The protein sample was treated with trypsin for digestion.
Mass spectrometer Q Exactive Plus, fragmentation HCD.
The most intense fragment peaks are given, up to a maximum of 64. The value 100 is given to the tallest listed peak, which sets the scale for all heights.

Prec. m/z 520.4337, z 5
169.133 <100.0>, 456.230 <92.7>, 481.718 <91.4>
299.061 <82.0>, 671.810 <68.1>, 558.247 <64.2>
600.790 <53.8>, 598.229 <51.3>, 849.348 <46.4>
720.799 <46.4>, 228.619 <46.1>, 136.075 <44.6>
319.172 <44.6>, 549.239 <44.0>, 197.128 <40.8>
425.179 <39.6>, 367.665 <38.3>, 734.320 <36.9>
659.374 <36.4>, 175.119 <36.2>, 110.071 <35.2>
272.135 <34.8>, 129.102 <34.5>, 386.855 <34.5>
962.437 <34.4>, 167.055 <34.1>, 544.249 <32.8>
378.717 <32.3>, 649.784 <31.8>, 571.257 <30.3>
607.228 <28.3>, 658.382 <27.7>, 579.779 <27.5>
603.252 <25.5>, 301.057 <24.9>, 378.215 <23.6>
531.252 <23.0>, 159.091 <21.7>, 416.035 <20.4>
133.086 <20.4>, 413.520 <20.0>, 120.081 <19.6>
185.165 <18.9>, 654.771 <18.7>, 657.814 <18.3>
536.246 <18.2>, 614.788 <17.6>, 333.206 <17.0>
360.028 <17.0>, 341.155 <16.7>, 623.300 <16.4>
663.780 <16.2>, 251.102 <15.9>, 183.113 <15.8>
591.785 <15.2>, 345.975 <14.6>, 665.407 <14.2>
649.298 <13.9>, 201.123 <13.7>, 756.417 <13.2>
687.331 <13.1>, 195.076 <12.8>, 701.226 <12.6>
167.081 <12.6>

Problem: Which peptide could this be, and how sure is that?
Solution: {"RDS(ph)FDDRGPSLNPVLDYDHGSR": 0.99}

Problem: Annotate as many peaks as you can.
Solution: int(PV-CO) at 169.133 | y4 at 456.230 | y8 2+ at 481.718 | b12-H3PO4 2+ at 671.810 | b10-H3PO4 2+ at 558.247 | b10-H2O 2+ at 598.229 | y7 at 849.348 | b12 2+ at 720.799 | y4 2+ at 228.619 | immonium Y at 136.075 | y3 at 319.172 | int(PV) at 197.128 | y7 2+ at 425.179 | y6 2+ at 367.665 | y6 at 734.320 | y1 at 175.119 | immonium H at 110.071 | b2 at 272.135 | y10 3+ at 386.855 | y8 at 962.437 | y5 at 571.257 | b10 2+ at 607.228 | y10 2+ at 579.779 | b5-H3PO4 at 603.252 | y9 2+ at 531.252 | immonium F at 120.081 | b11-H2O 2+ at 654.771 | b11-H3PO4 2+ at 614.788 | b3-H3PO4 at 341.155 | b11 2+ at 663.780 | int(SL-H2O) at 183.113 | int(SL) at 201.123 | b5 at 701.226

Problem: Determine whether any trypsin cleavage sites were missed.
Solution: Cleavage did not occur after R1 and R7; the total is 2.